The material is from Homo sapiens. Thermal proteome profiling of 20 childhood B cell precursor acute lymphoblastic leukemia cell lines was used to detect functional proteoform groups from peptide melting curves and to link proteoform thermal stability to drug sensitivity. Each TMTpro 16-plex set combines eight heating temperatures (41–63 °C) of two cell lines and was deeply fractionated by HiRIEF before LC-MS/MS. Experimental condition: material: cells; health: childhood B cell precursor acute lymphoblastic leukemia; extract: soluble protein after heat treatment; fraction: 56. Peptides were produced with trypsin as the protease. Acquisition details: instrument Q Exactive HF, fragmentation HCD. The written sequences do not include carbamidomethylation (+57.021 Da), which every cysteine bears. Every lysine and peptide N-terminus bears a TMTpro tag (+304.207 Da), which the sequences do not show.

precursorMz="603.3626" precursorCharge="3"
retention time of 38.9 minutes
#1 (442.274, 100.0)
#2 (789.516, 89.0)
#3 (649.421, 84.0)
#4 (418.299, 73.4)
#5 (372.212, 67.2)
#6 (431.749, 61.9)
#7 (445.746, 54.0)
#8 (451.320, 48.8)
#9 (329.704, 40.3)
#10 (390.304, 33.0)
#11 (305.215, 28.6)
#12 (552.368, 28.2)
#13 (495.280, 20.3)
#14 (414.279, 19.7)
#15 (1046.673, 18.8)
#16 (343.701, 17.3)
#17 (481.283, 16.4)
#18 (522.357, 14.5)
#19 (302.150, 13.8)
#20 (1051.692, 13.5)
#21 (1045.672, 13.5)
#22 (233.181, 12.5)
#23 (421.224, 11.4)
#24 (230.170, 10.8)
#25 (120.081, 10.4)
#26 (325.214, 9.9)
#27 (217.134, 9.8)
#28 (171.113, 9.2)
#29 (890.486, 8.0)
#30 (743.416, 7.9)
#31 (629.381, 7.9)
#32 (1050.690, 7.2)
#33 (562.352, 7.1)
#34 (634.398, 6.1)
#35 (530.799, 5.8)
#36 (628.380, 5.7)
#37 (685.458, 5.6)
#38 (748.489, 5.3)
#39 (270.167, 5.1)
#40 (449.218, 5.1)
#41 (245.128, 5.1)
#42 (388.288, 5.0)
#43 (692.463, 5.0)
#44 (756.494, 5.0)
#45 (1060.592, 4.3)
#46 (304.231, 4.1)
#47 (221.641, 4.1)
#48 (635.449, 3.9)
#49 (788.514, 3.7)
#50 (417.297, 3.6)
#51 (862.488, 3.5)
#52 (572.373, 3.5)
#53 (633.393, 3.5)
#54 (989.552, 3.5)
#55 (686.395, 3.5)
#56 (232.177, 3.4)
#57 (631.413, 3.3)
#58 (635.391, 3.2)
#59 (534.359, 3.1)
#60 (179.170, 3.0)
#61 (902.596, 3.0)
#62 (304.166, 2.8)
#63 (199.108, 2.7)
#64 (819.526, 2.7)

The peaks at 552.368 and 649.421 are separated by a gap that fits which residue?
The residue matching the gap of 97.053 is proline (P), residue mass 97.053.

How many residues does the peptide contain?
11 amino acid residues.

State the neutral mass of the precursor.
1807.066 Da; that is (m/z − 1.00728) times 3.

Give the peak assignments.
F immonium 120.081, VA internal 171.113, PT internal 199.108, PF-CO internal 217.134, b1²⁺ 221.641, PF internal 245.128, b2²⁺ 270.167, PFG internal 302.150, GFV internal 304.166, intact tag 305.215, y3²⁺ 325.214, b3²⁺ 343.701, b4²⁺ 372.212, a1 414.279, b1 442.274, b5²⁺ 445.746, PFGF internal 449.218, y1 451.320, b6²⁺ 495.280, b7²⁺ 530.799, y2-H2O 534.359, y2 552.368, y3-H2O 631.413, y3 649.421, b3 686.395, b4 743.416, y4 748.489, y5 819.526, a5 862.488, b5 890.486, b6 989.552, b7 1060.592

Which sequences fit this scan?
HPFGFVAVPTK (confident, 99%)

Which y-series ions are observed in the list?
y1, y2, y3, y4 and y5.

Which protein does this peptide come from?
SUMO-conjugating enzyme UBC9 (UBE2I, P63279), residues 20 to 30.